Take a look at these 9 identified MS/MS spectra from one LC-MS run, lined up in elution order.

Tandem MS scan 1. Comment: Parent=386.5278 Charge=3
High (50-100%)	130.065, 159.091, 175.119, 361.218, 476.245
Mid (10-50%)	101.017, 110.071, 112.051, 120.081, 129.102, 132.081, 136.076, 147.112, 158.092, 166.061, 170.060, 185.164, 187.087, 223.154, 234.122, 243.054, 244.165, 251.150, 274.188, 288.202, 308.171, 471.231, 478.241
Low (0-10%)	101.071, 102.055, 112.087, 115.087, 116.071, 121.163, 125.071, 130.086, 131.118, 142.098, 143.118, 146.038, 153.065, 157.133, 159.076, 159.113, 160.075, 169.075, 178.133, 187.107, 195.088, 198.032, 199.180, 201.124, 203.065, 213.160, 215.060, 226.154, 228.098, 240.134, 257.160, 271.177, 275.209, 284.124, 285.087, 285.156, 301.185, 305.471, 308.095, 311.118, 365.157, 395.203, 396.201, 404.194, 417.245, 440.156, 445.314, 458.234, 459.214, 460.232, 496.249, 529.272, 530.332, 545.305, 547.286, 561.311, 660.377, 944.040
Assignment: LHGSTWDSVR 99%
Matched intensity: 50%; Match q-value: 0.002; Observed mass: 1156.562 Da
Assignments: Imm-H at 110.07; Imm-R-17 at 112.09; y(1)-17 at 158.09; Imm-W at 159.09; int(SV-28) at 159.11; y(1) at 175.12; int(SV) at 187.11; int(HG) at 195.09; int(DS) at 203.07; a(2) at 223.15; b(2) at 251.15; y(2)-17 at 257.16; y(2) at 274.19; b(3) at 308.17; y(3) at 361.22; b(4) at 395.20; y(4)-18 at 458.23; y(4)-17 at 459.21; y(4) at 476.25; b(5)-18 at 478.24; b(5) at 496.25

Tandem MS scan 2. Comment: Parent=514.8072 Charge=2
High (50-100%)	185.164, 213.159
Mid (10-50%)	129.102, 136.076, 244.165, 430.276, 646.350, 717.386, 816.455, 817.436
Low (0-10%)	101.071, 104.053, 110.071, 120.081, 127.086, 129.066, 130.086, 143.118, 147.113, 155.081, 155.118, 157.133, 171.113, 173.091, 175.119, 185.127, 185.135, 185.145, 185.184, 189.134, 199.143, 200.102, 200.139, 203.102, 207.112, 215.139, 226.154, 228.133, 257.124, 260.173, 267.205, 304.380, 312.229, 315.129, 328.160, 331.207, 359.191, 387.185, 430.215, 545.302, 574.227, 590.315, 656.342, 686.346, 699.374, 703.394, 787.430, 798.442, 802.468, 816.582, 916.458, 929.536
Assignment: VLVATDVVGR 99%
Matched intensity: 66%; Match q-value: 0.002; Observed mass: 1027.600 Da
Assignments: int(VA-28) at 143.12; int(AT-18) at 155.08; int(VA) at 171.11; int(AT) at 173.09; y(1) at 175.12; a(2) at 185.16; int(VV) at 199.14; b(2) at 213.16; b(3) at 312.23; y(3) at 331.21; int(VATD) at 387.19; y(4) at 430.28; y(5) at 545.30; y(6) at 646.35; y(7)-18 at 699.37; y(7) at 717.39; y(8)-18 at 798.44; y(8) at 816.46; y(9) at 929.54

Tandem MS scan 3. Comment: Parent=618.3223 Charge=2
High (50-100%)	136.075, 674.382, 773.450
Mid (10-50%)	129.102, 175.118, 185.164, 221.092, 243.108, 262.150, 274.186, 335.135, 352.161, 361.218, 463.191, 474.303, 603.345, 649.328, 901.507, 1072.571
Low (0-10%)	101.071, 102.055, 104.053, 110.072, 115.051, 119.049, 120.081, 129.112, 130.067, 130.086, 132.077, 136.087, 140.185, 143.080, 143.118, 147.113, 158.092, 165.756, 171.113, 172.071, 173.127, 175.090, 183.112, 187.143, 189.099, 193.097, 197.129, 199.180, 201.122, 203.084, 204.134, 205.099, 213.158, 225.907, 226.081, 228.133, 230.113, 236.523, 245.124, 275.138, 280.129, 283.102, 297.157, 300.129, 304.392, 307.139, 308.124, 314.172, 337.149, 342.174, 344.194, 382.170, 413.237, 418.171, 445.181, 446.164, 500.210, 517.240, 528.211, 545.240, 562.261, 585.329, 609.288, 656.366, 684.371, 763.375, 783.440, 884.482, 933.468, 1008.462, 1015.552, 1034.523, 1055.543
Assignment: YGNQVAELVSR 99%
Matched intensity: 70%; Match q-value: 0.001; Observed mass: 1234.630 Da
Assignments: Imm-Q at 101.07; Imm-E at 102.06; Imm-R at 129.11; Imm-Y at 136.08; int(VA-28) at 143.12; y(1)-17 at 158.09; int(VA) at 171.11; int(GN) at 172.07; y(1) at 175.12; int(LV-28) at 185.16; a(2) at 193.10; int(LV) at 213.16; b(2) at 221.09; int(QV) at 228.13; int(NQ) at 243.11; y(2)-17 at 245.12; y(2) at 262.15; int(GNQ) at 300.13; a(3) at 307.14; int(AEL) at 314.17; b(3) at 335.14; int(NQV) at 342.17; y(3)-17 at 344.19; y(3) at 361.22; int(VAEL) at 413.24; b(4)-18 at 445.18; b(4)-17 at 446.16; b(4) at 463.19; y(4) at 474.30; b(5)-17 at 545.24; b(5) at 562.26; y(5)-18 at 585.33; y(5) at 603.35; y(6)-18 at 656.37; y(6) at 674.38; y(7) at 773.45; y(8)-17 at 884.48; y(8) at 901.51; y(9) at 1015.55; y(10)-17 at 1055.54; y(10) at 1072.57

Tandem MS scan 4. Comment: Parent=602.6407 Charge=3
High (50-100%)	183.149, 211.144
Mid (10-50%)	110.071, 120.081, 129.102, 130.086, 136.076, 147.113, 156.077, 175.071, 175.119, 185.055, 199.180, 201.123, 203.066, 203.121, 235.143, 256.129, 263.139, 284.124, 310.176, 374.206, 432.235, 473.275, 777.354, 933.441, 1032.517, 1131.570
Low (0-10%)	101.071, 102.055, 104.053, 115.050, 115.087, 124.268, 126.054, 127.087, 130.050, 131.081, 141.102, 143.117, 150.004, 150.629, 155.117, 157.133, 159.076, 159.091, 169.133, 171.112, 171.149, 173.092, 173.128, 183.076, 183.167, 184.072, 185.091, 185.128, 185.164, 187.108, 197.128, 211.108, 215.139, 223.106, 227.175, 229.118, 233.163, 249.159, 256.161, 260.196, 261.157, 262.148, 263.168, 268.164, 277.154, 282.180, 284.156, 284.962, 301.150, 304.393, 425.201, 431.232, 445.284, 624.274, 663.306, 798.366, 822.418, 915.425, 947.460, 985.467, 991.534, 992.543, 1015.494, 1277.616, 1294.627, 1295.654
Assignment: DSVPIYVVGVNHSEYK 99%
Matched intensity: 43%; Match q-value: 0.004; Observed mass: 1804.900 Da
Assignments: Imm-E at 102.06; Imm-H at 110.07; y(1)-18 at 129.10; y(1)-17 at 130.09; Imm-Y at 136.08; y(1) at 147.11; a(2) at 175.07; b(2)-18 at 185.06; b(2) at 203.07; y(3)-18^2 at 211.11; b(3)-18 at 284.12; y(2) at 310.18; int(PIY) at 374.21; int(VPIY) at 473.28; y(5) at 663.31; y(6) at 777.35; y(8)-18 at 915.43; y(8) at 933.44; y(9)-17 at 1015.49; y(9) at 1032.52; y(10) at 1131.57; y(11)-17 at 1277.62; y(11) at 1294.63

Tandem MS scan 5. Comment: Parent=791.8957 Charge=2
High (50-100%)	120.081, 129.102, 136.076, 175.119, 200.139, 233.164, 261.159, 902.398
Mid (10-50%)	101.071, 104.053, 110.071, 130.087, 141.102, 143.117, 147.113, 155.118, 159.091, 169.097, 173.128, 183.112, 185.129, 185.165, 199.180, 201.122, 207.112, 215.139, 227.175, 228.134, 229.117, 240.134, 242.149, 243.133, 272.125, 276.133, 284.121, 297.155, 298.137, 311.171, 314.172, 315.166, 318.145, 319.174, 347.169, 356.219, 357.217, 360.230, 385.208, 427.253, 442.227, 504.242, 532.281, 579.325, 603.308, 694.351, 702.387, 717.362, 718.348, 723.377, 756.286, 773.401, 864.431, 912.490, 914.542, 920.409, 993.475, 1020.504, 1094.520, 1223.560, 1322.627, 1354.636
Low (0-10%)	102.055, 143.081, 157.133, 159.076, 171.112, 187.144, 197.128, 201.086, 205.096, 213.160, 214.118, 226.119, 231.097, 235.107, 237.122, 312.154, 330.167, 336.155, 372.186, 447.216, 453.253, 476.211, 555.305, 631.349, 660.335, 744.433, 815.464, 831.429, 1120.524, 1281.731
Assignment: FIVETEFGQNVGSR 99%
Matched intensity: 31%; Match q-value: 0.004; Observed mass: 1581.777 Da
Assignments: Imm-Q at 101.07; Imm-E at 102.06; Imm-F at 120.08; y(1) at 175.12; a(2) at 233.16; b(2) at 261.16; int(VET-18) at 312.15; y(3) at 319.17; int(VET) at 330.17; b(3) at 360.23; y(5) at 532.28; y(6) at 660.34; y(7) at 717.36; y(8) at 864.43; y(9) at 993.48; y(10) at 1094.52; y(11) at 1223.56; y(12) at 1322.63

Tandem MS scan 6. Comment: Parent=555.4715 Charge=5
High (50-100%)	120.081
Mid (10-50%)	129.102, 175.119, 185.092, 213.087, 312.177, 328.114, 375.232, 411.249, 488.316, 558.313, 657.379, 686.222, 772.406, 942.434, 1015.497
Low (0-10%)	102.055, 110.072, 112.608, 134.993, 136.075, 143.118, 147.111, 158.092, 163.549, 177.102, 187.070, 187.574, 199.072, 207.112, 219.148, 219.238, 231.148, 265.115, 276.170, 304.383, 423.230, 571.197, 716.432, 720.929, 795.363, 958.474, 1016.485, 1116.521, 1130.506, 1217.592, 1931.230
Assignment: KFFEDKGFGFITPEDGGEDVFVHR 90%
Matched intensity: 55%; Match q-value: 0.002; Observed mass: 2772.321 Da
Assignments: Imm-E at 102.06; Imm-H at 110.07; Imm-F at 120.08; y(1)-17 at 158.09; y(1) at 175.12; int(GE) at 187.07; b(2) at 276.17; y(2) at 312.18; y(3) at 411.25; y(4) at 558.31; y(5) at 657.38; y(6) at 772.41; y(8) at 958.47; y(9) at 1015.50; y(10) at 1130.51

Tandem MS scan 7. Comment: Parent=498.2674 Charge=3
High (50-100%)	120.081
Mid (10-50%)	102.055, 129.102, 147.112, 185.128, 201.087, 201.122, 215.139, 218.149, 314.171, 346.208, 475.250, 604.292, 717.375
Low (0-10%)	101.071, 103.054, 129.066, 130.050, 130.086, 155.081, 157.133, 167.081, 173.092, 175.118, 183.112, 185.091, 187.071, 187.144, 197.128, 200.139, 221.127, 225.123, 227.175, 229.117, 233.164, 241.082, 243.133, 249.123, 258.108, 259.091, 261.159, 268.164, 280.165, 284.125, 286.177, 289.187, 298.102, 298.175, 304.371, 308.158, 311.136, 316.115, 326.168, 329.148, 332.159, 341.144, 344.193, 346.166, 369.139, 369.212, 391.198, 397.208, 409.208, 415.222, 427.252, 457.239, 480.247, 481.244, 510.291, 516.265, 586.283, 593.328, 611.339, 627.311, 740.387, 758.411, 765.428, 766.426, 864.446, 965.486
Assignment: IAELTTFLEEGAAK 99%
Matched intensity: 83%; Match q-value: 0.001; Observed mass: 1491.780 Da
Assignments: int(GA-28) at 101.07; Imm-E at 102.06; Imm-F at 120.08; int(GA) at 129.07; y(1)-18 at 129.10; y(1)-17 at 130.09; y(1) at 147.11; a(2) at 157.13; int(AE-28) at 173.09; b(2) at 185.13; int(EG) at 187.07; int(LT-28) at 187.14; int(LT-18) at 197.13; y(2)-18 at 200.14; int(AE) at 201.09; y(2)-17 at 201.12; int(LT) at 215.14; y(2) at 218.15; int(TF-28) at 221.13; int(EL-18) at 225.12; int(FL-28) at 233.16; int(EE-18) at 241.08; int(EL) at 243.13; int(TF) at 249.12; int(EGA) at 258.11; int(EE) at 259.09; int(FL) at 261.16; a(3) at 286.18; y(3) at 289.19; int(EEG-18) at 298.10; b(3) at 314.17; int(EEG) at 316.12; y(4) at 346.21; b(4) at 427.25; y(5)-18 at 457.24; y(5) at 475.25; b(5)-18 at 510.29; y(6)-18 at 586.28; y(6) at 604.29; b(6)-18 at 611.34; y(7) at 717.38; b(7)-18 at 758.41; y(8) at 864.45; y(9) at 965.49

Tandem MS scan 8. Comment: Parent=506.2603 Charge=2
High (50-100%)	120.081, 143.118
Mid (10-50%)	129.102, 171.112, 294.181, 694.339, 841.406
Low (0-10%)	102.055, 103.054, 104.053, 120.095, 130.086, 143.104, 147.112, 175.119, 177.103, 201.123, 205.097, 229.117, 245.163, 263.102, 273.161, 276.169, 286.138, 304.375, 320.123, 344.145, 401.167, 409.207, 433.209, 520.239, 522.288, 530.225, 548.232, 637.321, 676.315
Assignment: GLFGDLDFK 99%
Matched intensity: 93%; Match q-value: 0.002; Observed mass: 1010.506 Da
Assignments: Imm-F at 120.08; y(1)-18 at 129.10; y(1)-17 at 130.09; a(2) at 143.12; y(1) at 147.11; b(2) at 171.11; int(FG-28) at 177.10; int(DL-28) at 201.12; int(FG) at 205.10; int(DL) at 229.12; int(DF) at 263.10; y(2)-18 at 276.17; int(GDL) at 286.14; y(2) at 294.18; int(FGD) at 320.12; int(DLD) at 344.15; int(GDLD) at 401.17; y(3) at 409.21; int(LFGD) at 433.21; y(4) at 522.29; y(5) at 637.32; y(6) at 694.34; y(7) at 841.41

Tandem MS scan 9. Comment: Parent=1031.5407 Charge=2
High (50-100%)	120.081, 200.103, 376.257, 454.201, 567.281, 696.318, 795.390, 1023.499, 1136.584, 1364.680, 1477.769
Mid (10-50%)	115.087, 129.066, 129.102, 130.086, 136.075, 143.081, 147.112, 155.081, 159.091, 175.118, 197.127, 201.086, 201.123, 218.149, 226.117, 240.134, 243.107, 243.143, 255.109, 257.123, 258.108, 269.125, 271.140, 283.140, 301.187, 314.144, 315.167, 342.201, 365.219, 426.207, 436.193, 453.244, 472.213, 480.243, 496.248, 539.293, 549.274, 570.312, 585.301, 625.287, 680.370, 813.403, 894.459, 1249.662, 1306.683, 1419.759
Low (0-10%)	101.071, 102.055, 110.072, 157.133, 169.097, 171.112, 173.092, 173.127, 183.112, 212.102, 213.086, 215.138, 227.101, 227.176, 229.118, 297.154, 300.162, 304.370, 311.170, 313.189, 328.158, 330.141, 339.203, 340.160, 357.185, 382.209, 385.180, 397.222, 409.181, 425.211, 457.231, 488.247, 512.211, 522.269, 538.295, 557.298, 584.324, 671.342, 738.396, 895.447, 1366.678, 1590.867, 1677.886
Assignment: AAGAGGSIIDILEVVESDFAK 99%
Matched intensity: 63%; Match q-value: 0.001; Observed mass: 2061.067 Da
Assignments: int(AG-28) at 101.07; Imm-E at 102.06; a(2) at 115.09; Imm-F at 120.08; int(AG) at 129.07; y(1)-18 at 129.10; y(1)-17 at 130.09; b(2) at 143.08; y(1) at 147.11; b(3) at 200.10; y(2)-17 at 201.12; y(2) at 218.15; int(II) at 227.18; int(ID) at 229.12; int(GAGG) at 243.11; a(4) at 243.14; int(AGAG) at 257.12; b(4) at 271.14; int(GGSI) at 315.17; b(5) at 328.16; int(IID) at 342.20; a(6) at 357.19; y(3) at 365.22; b(6) at 385.18; b(7)-18 at 454.20; int(EVVE) at 457.23; b(7) at 472.21; y(4) at 480.24; y(5)-18 at 549.27; a(8) at 557.30; y(5) at 567.28; b(8) at 585.30; b(9)-18 at 680.37; y(6) at 696.32; y(7) at 795.39; b(10) at 813.40; y(8) at 894.46; y(9) at 1023.50; y(10) at 1136.58; y(11) at 1249.66; y(12) at 1364.68; y(13) at 1477.77; y(14) at 1590.87; y(15) at 1677.89

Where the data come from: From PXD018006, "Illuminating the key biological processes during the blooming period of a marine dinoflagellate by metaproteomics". Derived from Prorocentrum donghaiense. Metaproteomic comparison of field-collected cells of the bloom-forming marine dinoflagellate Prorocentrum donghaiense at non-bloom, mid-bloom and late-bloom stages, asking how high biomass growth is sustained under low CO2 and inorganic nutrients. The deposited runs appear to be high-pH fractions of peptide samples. Conditions of this sample: material: cells (field phytoplankton); setting: coastal sea, dinoflagellate bloom area; extract: tryptic peptides, high-pH reversed-phase fraction. Proteolysis was carried out with trypsin. Instrument used: Q Exactive HF. Fragmentation used: HCD.